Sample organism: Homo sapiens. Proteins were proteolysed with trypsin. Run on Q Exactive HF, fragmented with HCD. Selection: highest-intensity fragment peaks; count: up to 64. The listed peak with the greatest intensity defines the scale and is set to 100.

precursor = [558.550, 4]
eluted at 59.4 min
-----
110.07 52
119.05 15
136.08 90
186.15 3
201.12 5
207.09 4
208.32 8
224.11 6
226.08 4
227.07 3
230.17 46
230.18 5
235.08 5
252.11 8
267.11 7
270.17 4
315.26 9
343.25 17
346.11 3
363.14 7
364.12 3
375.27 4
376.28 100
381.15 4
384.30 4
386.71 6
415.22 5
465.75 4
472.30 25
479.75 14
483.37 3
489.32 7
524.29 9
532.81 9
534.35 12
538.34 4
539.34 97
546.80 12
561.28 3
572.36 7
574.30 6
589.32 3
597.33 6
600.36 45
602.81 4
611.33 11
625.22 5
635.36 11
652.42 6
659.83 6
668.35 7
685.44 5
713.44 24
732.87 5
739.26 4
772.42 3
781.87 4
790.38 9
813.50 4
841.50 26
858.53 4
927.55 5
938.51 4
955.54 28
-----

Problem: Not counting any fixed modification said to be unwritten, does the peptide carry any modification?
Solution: Yes, list a TMT 6/10/11-plex tag on the N-terminus and a TMT 6/10/11-plex tag on K14.

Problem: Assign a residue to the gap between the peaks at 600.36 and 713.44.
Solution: A residue mass of 113.08, that of leucine or isoleucine (L/I), matches the observed gap of 113.08.

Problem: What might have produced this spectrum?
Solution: (tmt)-IEQLQNHENEDIYK(tmt)
Confidence: near certain

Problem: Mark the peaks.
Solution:
ion	m/z
y_1	376.28
y_2	539.34
y_2^2+	270.17
y_3	652.42
b_1	343.25
b_2	472.30
b_3	600.36
b_4	713.44
b_5	841.50
b_6	955.54
b_7^2+	546.80
b_8^2+	611.33
b_9^2+	668.35
b_10^2+	732.87
b_11^2+	790.38
b_6-NH3	938.51
b_8-NH3^2+	602.81
b_9-NH3^2+	659.83
b_11-NH3^2+	781.87
a_1	315.26
a_3	572.36
a_4	685.44
a_5	813.50
a_6	927.55
int(NH-CO)	224.11
int(NH)	252.11
int(HE)	267.11
int(NHE-H2O)	363.14
int(NHE)	381.15
immonium H	110.07
immonium Y	136.08
intact tag	230.17